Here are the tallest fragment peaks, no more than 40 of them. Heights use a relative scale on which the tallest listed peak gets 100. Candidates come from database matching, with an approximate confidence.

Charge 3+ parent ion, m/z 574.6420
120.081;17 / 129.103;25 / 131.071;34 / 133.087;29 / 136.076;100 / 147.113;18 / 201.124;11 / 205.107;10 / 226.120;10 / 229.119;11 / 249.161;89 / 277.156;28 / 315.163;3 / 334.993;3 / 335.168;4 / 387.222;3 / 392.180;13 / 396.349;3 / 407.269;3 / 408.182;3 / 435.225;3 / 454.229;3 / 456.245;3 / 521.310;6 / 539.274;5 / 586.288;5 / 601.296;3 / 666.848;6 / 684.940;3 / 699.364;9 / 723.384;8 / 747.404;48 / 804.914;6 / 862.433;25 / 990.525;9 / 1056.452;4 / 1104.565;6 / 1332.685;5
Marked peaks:
imm Y: 136.08
a2: 249.16
y6: 747.40
b2: 277.16
y7: 862.43
y1-H2O: 129.10
y1: 147.11
imm F: 120.08
internal YID: 392.18
internal ID: 229.12
internal ID-CO: 201.12
y8: 990.53
y12++: 723.38
y11++: 666.85
y13++: 804.91
y9: 1104.57
y4: 521.31
y11: 1332.69
internal PENFL: 601.30
internal IDLN: 456.25
y3: 407.27
Putative IDs:
1. IYIDLNKDPENFLK [confident, 99%]
PTMs: none
Molecular formula: C80H124N18O24
Calculated monoisotopic mass: 1720.9036 Da
Explained intensity: 76%
Bonds covered: 10 of 13
Neutral mass: 1720.904 Da
Residues whose order the peaks leave open: D4-L5, P9-E10, F12-L13

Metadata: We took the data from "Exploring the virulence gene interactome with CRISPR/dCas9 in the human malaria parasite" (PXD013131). The sample was obtained from Plasmodium falciparum 3D7. Recorded for this sample: strain: 3D7. Proteins were cut into peptides with trypsin. Acquisition details: instrument Q Exactive HF-X, fragmentation HCD.